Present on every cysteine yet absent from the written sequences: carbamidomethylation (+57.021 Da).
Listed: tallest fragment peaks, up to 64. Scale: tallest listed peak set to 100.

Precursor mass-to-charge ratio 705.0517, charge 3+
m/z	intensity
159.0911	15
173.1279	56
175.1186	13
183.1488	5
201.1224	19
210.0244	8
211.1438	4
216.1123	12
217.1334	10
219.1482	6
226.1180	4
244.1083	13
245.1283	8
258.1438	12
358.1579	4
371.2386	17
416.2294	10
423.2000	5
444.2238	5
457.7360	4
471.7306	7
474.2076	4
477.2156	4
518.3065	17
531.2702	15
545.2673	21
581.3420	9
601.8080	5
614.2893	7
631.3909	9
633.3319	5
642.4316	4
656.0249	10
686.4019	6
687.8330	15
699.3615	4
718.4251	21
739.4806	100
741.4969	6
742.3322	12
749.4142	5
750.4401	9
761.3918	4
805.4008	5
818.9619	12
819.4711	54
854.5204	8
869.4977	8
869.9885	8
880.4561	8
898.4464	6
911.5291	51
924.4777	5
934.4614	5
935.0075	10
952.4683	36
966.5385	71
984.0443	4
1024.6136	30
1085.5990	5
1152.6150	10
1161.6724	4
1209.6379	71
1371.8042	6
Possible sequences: {"FPMTHGAPLHLGDPALIGIR": 0.99}
PTMs: none | Chemical formula: C97H153N27O24S | Matched intensity: 46% | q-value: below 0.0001 | Protein: Putative hydro-lyase PA2116 (PA2116, Q9I1Z9) | Position in protein: 188-207 | Taxon: Pseudomonas aeruginosa
Matched peaks: 175.12 [y1]; 183.15 [internal PL-CO]; 211.14 [internal PL]; 217.13 [a2]; 226.12 [internal GAP]; 245.13 [b2]; 358.16 [b3-H2O]; 423.20 [internal HLGD]; 477.22 [b4]; 518.31 [internal PLHLG]; 545.27 [b10^2]; 581.34 [y11^2]; 601.81 [b11^2]; 633.33 [internal PLHLGD]; 642.43 [y6]; 656.02 [y19^3]; 686.40 [y13^2]; 687.83 [b13^2]; 739.48 [y7]; 742.33 [b7]; 750.44 [y15^2]; 818.96 [y16^2]; 869.50 [y17^2]; 911.53 [y9]; 924.48 [a9]; 934.46 [b9-H2O]; 935.01 [y18^2]; 952.47 [b9]; 1024.61 [y10]; 1161.67 [y11]; 1371.80 [y13]

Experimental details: Sample organism: Pseudomonas aeruginosa PAO1. The sample: strain: PAO1; material: cell lysate; medium: iron-starvation medium. The proteins underwent trypsin digestion. Run on Q Exactive.